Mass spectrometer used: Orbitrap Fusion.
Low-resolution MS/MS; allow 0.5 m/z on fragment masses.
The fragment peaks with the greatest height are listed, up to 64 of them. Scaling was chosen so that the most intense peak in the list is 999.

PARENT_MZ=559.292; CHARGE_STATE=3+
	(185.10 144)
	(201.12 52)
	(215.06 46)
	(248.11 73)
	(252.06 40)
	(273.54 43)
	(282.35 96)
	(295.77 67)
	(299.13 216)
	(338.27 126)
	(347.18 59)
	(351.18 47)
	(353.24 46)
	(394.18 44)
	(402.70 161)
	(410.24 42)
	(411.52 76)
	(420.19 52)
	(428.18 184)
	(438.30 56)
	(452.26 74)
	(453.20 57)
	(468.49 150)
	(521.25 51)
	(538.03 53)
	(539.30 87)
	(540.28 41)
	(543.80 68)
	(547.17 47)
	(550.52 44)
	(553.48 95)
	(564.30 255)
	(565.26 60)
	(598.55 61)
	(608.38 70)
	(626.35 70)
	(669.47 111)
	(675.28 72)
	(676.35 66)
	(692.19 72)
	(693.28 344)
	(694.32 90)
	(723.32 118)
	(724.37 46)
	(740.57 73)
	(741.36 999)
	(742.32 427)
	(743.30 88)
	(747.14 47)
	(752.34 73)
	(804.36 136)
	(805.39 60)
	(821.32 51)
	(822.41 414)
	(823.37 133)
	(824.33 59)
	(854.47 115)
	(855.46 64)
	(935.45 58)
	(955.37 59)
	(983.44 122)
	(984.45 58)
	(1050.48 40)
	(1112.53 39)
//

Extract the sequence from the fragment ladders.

Taking the precursor at m/z 559.292 with its charge of 3+, we get a neutral mass of 1674.854 Da.

y series, C-terminal residue first, counted from water plus a proton (19.018):
y 185.10: +166.08 = a gap, left open
y 299.13: +114.03 = N
y 428.18: +129.05 = E
y 564.30: +136.12 = a gap, left open
y 693.28: +128.98 = E
y 822.41: +129.13 = E
y 935.45: +113.04 = L/I
y 1050.48: +115.03 = D
Last y ion to MH+: 625.38 = a gap, left open

From the N-terminus, the b series, with one proton (1.007) as its origin:
b 351.18: +350.17 = a gap, left open
b 438.30: +87.12 = S
b 539.30: +101.00 = T
b 626.35: +87.05 = S
b 741.36: +115.01 = D
b 854.47: +113.11 = L/I
b 983.44: +128.97 = E
b 1112.53: +129.09 = E

Result: <350.17>STSDLEE<136.12>EN<166.08>, incomplete where a mass is shown. Mass does not tell L from I, so L stands for either.

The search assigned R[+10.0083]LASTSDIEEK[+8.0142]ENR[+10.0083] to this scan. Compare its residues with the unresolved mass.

R[+10.0083]LA weighs 350.231, for the gap of 350.17.
K[+8.0142] weighs 136.109, for the gap of 136.12.
R[+10.0083] weighs 166.109, for the gap of 166.08.
Total: 1674.853 Da calculated, 1674.854 Da from the precursor.

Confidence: 99%
Fragment ions: [(741.36, "b_7"), (742.32, "b_7 iso1"), (822.41, "y_6"), (693.28, "y_5"), (564.30, "y_4"), (299.13, "y_2"), (428.18, "y_3"), (468.49, "y_7++"), (185.10, "y_1"), (804.36, "y_6-H2O"), (823.37, "y_6 iso1"), (983.44, "b_9"), (723.32, "b_7-H2O"), (854.47, "b_8"), (553.48, "prec-H2O+++"), (694.32, "y_5 iso1"), (539.30, "b_5"), (608.38, "b_6-H2O"), (626.35, "b_6"), (855.46, "b_8 iso1"), (565.26, "y_4 iso1"), (347.18, "y_5++"), (935.45, "y_7"), (984.45, "b_9 iso1"), (438.30, "b_4"), (521.25, "b_5-H2O"), (351.18, "b_3"), (540.28, "b_5 iso1"), (1050.48, "y_8"), (1112.53, "b_10")]